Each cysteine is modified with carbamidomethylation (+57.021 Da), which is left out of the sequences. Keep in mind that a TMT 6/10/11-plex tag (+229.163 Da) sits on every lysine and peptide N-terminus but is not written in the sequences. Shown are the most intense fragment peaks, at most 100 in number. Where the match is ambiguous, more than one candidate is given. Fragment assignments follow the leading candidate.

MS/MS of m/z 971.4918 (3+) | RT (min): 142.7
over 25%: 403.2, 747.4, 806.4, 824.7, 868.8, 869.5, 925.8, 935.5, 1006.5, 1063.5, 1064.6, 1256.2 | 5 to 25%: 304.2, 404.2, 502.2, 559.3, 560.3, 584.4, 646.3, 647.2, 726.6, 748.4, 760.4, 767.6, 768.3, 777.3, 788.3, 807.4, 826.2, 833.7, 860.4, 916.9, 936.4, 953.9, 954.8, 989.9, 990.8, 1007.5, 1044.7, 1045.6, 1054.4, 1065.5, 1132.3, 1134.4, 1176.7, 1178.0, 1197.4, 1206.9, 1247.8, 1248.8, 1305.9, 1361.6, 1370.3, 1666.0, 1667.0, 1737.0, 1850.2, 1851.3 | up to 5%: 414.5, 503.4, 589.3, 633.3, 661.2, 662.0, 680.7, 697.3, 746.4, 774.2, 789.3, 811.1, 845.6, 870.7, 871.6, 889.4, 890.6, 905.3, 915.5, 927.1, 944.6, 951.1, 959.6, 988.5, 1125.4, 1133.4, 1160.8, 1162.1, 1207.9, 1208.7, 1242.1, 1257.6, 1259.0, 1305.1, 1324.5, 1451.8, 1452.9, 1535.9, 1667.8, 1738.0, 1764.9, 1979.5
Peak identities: y2 +ER = 304.2, y3 +V = 403.2, y4 +V = 502.2, y5 +G = 559.3, y6 +S = 646.3, y7 +C = 806.4, y8 +E = 935.5, y9 +A = 1006.5, y10 +G = 1063.5, y11 +L = 1176.7, y12 +A = 1247.8, b4 = 584.4, b5 +Y = 747.4, b7 +PA = 915.5, b8 +E = 1044.7, b11 +YDE = 1451.8, b12^2 +T = 777.3, b13 +L = 1666.0, b13^2 = 833.7, b14 +A = 1737.0, b14^2 = 868.8, b15^2 +L = 925.8, b16^2 +G = 953.9, b17^2 +A = 989.9, b18^2 +E = 1054.4, b20^2 +CS = 1178.0, b23^2 +GVV = 1305.1, y7-H2O = 788.3, y9-H2O = 988.5, b13-H2O^2 = 824.7, b15-H2O^2 or b15-NH3^2 = 916.9, y3 M+1 = 404.2, y4 M+1 = 503.4, y5 M+1 = 560.3, y6 M+1 = 647.2, b5 M+1 = 748.4, y7 M+1 = 807.4, y8 M+1 = 936.4, y9 M+1 = 1007.5, y10 M+1 = 1064.6, y12 M+1 = 1248.8, b14 M+1 = 1738.0
Suggested sequence: ALGLYPAEYDETLALGAECSGVVER
ID confidence: almost certain, 99%
Modified residues: only the fixed ones; Elemental formula: C125[13C]4H203N30[15N]O43S; From protein: 6-deoxyerythronolide-B synthase EryA1 (PAPYR_2110, A0ABQ8UUU9); Neutral mass: 2911.454 Da; Stretches of unproven order: A1-L4, P6-A7, Y9-E11, E24-R25

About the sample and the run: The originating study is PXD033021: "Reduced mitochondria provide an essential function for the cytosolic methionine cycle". Taxonomy: Paratrimastix pyriformis. Recorded for this sample: material: cells; tmt channels: differential centrifugation subcellular fractions (LOPIT). The proteins were cleaved with trypsin. Instrument: Orbitrap Fusion; fragmentation: CID. Fragments were measured at unit resolution, so match them within 0.5 m/z.